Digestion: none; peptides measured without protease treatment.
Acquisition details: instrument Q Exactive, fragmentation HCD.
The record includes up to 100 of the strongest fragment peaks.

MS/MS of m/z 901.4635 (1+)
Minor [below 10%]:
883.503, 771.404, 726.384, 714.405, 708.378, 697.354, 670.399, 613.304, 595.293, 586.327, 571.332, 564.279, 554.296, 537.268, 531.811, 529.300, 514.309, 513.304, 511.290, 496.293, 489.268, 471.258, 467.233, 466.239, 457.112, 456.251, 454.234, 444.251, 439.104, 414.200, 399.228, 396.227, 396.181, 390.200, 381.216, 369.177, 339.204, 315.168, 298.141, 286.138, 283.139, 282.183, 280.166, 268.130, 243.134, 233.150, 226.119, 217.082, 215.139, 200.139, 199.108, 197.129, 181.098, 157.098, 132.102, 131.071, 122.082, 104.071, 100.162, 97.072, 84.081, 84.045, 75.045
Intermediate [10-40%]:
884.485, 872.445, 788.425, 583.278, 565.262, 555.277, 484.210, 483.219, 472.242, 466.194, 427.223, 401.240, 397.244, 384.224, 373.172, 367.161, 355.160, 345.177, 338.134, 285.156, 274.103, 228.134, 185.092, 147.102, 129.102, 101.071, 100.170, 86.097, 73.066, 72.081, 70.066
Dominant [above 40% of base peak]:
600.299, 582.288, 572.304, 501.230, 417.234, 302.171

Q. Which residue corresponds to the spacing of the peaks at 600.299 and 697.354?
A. The difference is 97.055, which corresponds to proline (P), residue mass 97.053.

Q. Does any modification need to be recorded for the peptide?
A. None to report.

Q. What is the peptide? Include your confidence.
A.
#1 SEGVQVPSV, probability 0.95

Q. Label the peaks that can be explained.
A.
mz,ion
600.299,b6
302.171,y3
501.230,b5
582.288,b6-H2O
572.304,a6
483.219,b5-H2O
373.172,b4
401.240,y4
285.156,int(GVQ)
274.103,b3
583.278,b6-NH3
70.066,imm P
345.177,a4
384.224,int(GVQV)
101.071,imm Q
355.160,b4-H2O
72.081,imm V
217.082,b2
286.138,int(EGV)
697.354,b7
414.200,int(EGVQ)
268.130,int(EGV-H2O)
529.300,y5
511.290,y5-H2O
84.045,imm E-H2O

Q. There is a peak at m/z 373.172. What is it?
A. m/z 373.172 is b4: the first 4 residues (SEGV), charge 1+.

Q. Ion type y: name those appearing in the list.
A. y3, y4 and y5.

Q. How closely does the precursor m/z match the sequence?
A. Referenced to the computed m/z of 901.4625, the error is +1.1 ppm.